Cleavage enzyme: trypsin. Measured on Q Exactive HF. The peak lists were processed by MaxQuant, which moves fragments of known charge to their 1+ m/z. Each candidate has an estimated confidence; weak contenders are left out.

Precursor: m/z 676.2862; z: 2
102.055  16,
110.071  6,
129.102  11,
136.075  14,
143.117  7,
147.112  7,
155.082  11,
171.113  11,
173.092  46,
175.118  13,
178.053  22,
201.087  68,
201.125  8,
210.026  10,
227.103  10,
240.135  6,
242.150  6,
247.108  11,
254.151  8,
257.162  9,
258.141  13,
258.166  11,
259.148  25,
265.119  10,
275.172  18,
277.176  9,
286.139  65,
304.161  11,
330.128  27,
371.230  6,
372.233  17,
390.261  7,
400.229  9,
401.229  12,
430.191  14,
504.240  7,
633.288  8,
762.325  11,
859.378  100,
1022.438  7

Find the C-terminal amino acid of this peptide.
Arginine, symbol R.

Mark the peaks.
175.12	y1
304.16	y2
504.24	y4
633.29	y5
762.33	y6
859.38	y7
430.19	y7^2+
1022.44	y8
201.09	b2
330.13	b3
173.09	a2
227.10	internal PE
102.06	Imm-E
136.08	Imm-Y

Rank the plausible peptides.
AEEYPEEAEER, probability 0.99

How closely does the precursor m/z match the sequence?
Against the calculated m/z of 676.2861, the error is +0.2 ppm.

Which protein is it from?
Thyroid hormone receptor-associated protein 3 (Thrap3, Q569Z6), residues 789 to 799.

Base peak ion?
m/z 859.378 is labelled y7, which refers to the last 7 residues (PEEAEER), charge 1+.